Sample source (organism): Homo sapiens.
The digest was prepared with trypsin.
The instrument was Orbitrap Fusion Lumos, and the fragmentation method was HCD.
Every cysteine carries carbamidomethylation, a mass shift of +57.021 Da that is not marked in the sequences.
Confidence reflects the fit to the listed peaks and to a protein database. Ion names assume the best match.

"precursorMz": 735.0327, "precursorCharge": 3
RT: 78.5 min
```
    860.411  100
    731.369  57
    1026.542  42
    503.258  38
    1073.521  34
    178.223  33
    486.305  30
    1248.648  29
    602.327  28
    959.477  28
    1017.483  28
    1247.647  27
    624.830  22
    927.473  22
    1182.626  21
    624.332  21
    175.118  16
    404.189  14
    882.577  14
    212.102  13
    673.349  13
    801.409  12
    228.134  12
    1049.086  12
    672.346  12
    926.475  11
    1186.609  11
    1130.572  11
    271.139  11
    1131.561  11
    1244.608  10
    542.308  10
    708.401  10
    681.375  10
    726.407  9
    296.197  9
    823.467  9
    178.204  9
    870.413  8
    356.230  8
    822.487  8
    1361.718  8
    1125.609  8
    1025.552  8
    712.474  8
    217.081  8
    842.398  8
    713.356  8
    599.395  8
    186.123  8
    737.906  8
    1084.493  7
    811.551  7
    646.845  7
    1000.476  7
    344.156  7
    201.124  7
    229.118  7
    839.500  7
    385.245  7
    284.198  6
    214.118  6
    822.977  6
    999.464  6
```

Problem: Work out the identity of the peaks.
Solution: 860.411 [y7] | 731.369 [y6] | 503.258 [y4] | 1073.521 [y9] | 602.327 [y5] | 959.477 [y8] | 1017.483 [b7] | 175.118 [y1] | 404.189 [y3] | 673.349 [b4] | 801.409 [b5] | 228.134 [internal-LN] | 672.346 [b10²⁺] | 1186.609 [y10] | 1130.572 [b8] | 1244.608 [b9] | 542.308 [b3] | 356.230 [b2] | 217.081 [internal-SE] | 842.398 [y7-H2O] | 713.356 [y6-H2O] | 186.123 [internal-NV-CO] | 1000.476 [b7-H2O 13C] | 201.124 [internal-VE-CO] | 229.118 [internal-VE] | 214.118 [internal-NV] | 999.464 [b7-H2O]

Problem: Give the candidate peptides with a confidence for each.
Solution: LK(gg)WMQSELNVEEVVNDR
Match confidence: very high

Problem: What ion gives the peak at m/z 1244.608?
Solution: Ion b9 is the peak at m/z 1244.608: the first 9 residues (LKWMQSELN), charge 1+.

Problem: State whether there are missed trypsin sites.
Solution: Missed sites: 0.